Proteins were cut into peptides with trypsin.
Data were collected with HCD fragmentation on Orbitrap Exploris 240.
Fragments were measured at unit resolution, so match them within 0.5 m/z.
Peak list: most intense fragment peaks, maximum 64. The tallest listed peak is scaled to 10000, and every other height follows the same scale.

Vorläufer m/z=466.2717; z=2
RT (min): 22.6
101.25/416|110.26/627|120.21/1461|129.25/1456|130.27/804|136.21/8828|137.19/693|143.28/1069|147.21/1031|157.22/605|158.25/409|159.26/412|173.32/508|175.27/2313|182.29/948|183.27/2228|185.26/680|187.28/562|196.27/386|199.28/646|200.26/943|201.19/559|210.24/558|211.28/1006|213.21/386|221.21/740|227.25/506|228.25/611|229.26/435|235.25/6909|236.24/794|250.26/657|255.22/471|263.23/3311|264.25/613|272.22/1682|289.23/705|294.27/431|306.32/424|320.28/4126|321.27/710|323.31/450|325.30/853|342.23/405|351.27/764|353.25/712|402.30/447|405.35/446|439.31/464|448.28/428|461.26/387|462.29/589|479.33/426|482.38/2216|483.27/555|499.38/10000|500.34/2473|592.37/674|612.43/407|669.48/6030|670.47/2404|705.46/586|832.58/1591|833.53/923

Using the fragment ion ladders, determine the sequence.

Precursor: m/z 466.2717; charge: 2+; neutral mass: 930.529 Da.

In the y series, reading runs from the C-terminus and begins at water plus a proton (19.018):
y1 175.27: +156.25 = R
y2 289.23: +113.96 = N
y3 402.30: +113.07 = L/I
y4 499.38: +97.08 = P
y5 612.43: +113.05 = L/I
y6 669.48: +57.05 = G
y7 832.58: +163.10 = Y
MH+ exceeds the last y ion by 98.96, corresponding to V

b-ion ladder, read starting at the N-terminus, from a single proton (1.007):
b2 263.23: +262.22 = a gap that fits D + F, or D + M(+15.99), or M + M, or V + Y (order open)
b3 320.28: +57.05 = G

Match: VYGIPINR, calculated mass 930.529 Da. Note that the steps do not separate L from I.

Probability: 99%
Labelled peaks: immonium Y (136.21), y1-H2O (157.22), y1 (175.27), a2 (235.25), y4 2+ (250.26), b2 (263.23), y2-NH3 (272.22), y2 (289.23), b3 (320.28), y3 (402.30), a4 (405.35), y4-NH3 (482.38), y4-NH3 isotope (483.27), y4 (499.38), y4 isotope (500.34), y5 (612.43), y6 (669.48), y6 isotope (670.47), y7 (832.58), y7 isotope (833.53)